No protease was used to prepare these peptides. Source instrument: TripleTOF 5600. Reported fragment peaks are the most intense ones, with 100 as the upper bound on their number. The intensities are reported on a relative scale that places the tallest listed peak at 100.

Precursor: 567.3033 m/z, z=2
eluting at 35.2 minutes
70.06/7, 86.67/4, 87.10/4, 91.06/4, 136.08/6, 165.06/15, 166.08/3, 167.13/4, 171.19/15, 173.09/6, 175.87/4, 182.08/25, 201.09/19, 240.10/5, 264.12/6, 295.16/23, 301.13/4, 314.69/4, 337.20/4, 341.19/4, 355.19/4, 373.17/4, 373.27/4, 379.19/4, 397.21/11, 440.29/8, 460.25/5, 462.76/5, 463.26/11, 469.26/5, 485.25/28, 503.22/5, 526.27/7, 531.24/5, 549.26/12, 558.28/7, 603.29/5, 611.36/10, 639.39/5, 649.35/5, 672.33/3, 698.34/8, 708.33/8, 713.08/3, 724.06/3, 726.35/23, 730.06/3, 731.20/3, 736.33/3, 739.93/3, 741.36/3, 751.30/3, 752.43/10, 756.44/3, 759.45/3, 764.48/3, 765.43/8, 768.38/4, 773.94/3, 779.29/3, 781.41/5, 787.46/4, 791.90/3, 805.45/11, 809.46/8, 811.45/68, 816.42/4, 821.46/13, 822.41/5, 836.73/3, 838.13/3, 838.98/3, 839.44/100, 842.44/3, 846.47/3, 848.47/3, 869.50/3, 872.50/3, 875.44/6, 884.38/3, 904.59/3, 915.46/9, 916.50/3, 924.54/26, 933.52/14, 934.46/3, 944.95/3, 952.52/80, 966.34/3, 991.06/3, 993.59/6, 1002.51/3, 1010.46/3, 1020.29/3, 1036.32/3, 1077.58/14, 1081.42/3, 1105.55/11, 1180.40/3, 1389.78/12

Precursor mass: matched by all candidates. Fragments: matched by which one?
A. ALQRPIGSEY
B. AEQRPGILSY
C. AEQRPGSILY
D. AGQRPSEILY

Chosen: C (AEQRPGSILY). Match counts for b and y ions: 2 for A, 7 for B, 10 for C and 5 for D.

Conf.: secure, 99%
Labelled peaks:
imm P	70.06
imm Y	136.08
a2	173.09
y1	182.08
b2	201.09
y2	295.16
b4	485.25
y6	649.35
b7-18	708.33
b7	726.35
y7-18	787.46
y7	805.45
a8	811.45
b8-17	822.41
b8	839.44
y8-17	916.50
y8	933.52
b9	952.52